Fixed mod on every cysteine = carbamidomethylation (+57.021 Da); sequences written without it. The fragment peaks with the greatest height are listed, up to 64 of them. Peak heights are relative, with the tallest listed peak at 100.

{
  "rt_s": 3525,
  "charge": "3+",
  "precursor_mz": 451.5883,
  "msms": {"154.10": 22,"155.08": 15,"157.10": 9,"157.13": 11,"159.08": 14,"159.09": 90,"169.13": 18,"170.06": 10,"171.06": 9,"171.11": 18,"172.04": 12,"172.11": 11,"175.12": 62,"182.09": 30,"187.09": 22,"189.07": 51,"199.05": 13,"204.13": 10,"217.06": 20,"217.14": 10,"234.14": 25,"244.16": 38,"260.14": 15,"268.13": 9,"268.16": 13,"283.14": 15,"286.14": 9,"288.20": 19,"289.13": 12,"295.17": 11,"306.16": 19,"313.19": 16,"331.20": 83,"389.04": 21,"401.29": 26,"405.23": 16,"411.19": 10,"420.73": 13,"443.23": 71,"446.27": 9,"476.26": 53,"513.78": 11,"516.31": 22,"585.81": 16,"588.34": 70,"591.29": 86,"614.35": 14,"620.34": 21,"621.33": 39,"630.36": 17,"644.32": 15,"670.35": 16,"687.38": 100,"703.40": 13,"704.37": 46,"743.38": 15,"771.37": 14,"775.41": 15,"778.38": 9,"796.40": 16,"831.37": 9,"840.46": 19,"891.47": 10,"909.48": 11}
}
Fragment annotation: y2 at 234.14, y3 at 331.20, y7 at 703.40, y8 at 840.46, y8(2+) at 420.73, y10(2+) at 513.78, y13(2+) at 620.34, b2 at 171.11, b10 at 909.48, y3-18 at 313.19, y3-18(2+) at 157.10, b10-18 at 891.47
Proposed peptide: LGGVSVHTGTIPSK (prob. 0.99)
PTMs: none | Monoisotopic mass: 1351.7460 Da | Matched intensity: 16% | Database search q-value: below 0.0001 | Protein match: Soluble pyridine nucleotide transhydrogenase (sthA, Q5LLU3) | Location: 40-53 | Species: Ruegeria pomeroyi | Precursor neutral mass: 1351.743 Da | Residues whose order the peaks leave open: G3-V4, S5-V6, T8-T10, S13-K14

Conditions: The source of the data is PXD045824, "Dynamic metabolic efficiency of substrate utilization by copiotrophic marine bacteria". Organisms in this study: Alteromonas macleodii and Ruegeria pomeroyi DSS-3. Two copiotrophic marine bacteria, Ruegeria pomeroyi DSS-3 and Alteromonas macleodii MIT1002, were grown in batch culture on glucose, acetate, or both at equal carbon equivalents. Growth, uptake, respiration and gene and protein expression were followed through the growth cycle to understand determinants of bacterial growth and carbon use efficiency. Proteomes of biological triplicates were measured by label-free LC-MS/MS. Sample details: strain: DSS-3; material: cells; medium: acetate. Proteins were proteolysed with trypsin. MS/MS acquired on Orbitrap Fusion.